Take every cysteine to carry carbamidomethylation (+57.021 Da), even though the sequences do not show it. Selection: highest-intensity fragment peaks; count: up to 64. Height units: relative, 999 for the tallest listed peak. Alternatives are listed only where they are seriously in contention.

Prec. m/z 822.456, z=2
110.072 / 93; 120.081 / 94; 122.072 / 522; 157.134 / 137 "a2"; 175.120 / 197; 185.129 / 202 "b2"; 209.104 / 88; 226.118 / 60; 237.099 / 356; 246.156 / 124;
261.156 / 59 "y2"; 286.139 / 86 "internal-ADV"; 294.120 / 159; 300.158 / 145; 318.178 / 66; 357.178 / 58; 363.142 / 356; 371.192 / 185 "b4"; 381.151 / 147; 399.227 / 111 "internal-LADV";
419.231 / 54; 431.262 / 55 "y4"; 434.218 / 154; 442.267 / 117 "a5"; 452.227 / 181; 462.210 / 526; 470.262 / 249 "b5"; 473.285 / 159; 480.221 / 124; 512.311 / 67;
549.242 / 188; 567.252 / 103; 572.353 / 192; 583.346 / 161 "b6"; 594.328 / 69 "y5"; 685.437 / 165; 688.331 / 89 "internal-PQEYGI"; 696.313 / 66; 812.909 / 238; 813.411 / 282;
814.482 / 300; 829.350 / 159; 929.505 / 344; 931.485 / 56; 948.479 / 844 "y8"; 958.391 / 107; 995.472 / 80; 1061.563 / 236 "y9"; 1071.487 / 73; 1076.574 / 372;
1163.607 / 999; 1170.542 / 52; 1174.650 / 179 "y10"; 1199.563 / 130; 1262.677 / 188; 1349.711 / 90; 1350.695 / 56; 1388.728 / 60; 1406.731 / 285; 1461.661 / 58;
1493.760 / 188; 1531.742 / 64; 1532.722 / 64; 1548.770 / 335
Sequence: ALADVIIPQEYGINK
Certainty: 99%
Modified residues: none | Formula: C75H122N18O23 | Intensity explained: 24% | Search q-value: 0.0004 | Protein's organism: Gallus gallus | Observed mass: 1642.897 Da | Order not fixed by the main ion series: A1-L2, A3-D4, P8-E10, G12-I13, N14-K15
Probably co-isolated: IADFGFSNEFTVGNK [z=2] - b3 = 300.158, y3 = 318.178, y11 = 1199.563, y13 = 1461.661

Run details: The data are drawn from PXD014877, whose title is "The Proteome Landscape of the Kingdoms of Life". Experimental condition: organism: Gallus gallus; fraction: high-pH fraction 7. The digesting enzyme was trypsin. Instrument used: Q Exactive. Fragmentation used: HCD.